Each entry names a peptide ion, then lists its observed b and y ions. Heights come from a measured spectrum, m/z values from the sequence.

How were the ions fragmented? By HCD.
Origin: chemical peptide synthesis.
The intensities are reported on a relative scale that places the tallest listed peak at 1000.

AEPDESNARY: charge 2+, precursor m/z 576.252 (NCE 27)
'476.212': 1000 = y8++
'951.417': 180 = y8
'201.087': 70 = b2
'739.337': 50 = y6
'854.364': 50 = y7
'610.294': 30 = y5

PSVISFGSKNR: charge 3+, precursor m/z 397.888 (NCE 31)
'795.411': 1000 = y7
'561.310': 850 = y5
'398.209': 640 = y7++
'454.751': 560 = y8++
'708.379': 390 = y6
'504.289': 350 = y4
'547.801': 350 = y10++
'908.495': 310 = y8
'354.693': 290 = y6++
'185.092': 240 = b2
'281.159': 160 = y5++
'175.119': 150 = y1
'289.162': 140 = y2
'417.257': 140 = y3
'284.160': 120 = b3
'484.277': 80 = b5
'252.648': 70 = y4++
'397.245': 60 = b4
'209.132': 20 = y3++

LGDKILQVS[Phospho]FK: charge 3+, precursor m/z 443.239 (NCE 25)
'607.813': 1000 = y10++
'414.235': 300 = b4
'527.319': 280 = b5
'801.391': 170 = y6
'171.113': 130 = b2
'461.180': 130 = y3
'579.302': 110 = y9++
'294.181': 90 = y2
'560.248': 80 = y4
'640.403': 80 = b6
'914.475': 80 = y7
'147.113': 70 = y1
'521.788': 70 = y8++
'384.734': 60 = b7++
'688.307': 50 = y5
'768.461': 50 = b7
'320.705': 40 = b6++
'280.628': 30 = y4++
'286.140': 20 = b3

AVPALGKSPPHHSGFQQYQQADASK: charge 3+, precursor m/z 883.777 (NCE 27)
'1099.522': 1000 = y20++
'1240.109': 875 = y23++
'963.448': 750 = y17++
'1006.964': 625 = y18++
'797.866': 500 = y14++
'171.113': 375 = b2
'305.182': 375 = y3
'339.203': 375 = b4
'1156.064': 375 = y21++
'452.287': 250 = b5
'234.145': 125 = y2
'724.435': 125 = b8
'1071.012': 125 = y19++
'1191.583': 125 = y22++
'1457.666': 125 = y13